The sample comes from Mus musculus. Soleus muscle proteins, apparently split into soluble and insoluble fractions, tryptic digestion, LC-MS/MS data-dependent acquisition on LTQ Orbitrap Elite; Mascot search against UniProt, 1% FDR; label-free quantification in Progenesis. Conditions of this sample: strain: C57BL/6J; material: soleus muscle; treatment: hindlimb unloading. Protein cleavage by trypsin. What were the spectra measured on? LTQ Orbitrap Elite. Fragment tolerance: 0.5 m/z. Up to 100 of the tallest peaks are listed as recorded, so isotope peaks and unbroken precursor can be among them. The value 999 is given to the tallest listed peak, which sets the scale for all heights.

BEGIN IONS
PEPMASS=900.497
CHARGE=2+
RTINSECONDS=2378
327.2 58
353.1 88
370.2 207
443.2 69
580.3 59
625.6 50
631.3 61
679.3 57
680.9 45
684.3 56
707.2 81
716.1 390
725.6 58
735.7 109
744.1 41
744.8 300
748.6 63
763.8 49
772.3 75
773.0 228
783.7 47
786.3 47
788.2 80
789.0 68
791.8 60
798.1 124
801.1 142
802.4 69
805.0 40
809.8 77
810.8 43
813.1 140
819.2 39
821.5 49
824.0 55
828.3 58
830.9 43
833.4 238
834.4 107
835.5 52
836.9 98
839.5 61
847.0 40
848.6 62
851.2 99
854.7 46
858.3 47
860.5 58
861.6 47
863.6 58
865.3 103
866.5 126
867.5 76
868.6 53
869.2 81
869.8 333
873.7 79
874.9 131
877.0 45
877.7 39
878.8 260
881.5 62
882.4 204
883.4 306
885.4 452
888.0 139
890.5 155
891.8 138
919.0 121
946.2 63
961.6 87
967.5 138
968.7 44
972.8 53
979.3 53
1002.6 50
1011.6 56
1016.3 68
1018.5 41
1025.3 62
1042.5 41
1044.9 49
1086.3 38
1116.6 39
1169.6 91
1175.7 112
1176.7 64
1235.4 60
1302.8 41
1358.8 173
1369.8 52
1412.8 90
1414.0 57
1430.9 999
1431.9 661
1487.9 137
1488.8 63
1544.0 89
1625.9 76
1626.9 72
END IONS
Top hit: [Carbamidomethyl]-AKIPGTGTLAPTASVSGSK
Estimated confidence: less likely
Could also be: AK[Carbamidomethyl]IPGTGTLAPTASVSGSK - less likely
Observed mass: 1798.979 Da
Ions assigned for the leading candidate:
353.1 → b3-NH3+
370.2 → b3+
716.1 → y16++
833.4 → y9+
834.4 → y9+ iso1
967.5 → b10+
968.7 → b10+ iso1
1175.7 → y13+
1176.7 → y13+ iso1
1412.8 → y16-H2O+
1430.9 → y16+
1431.9 → y16+ iso1
1544.0 → y17+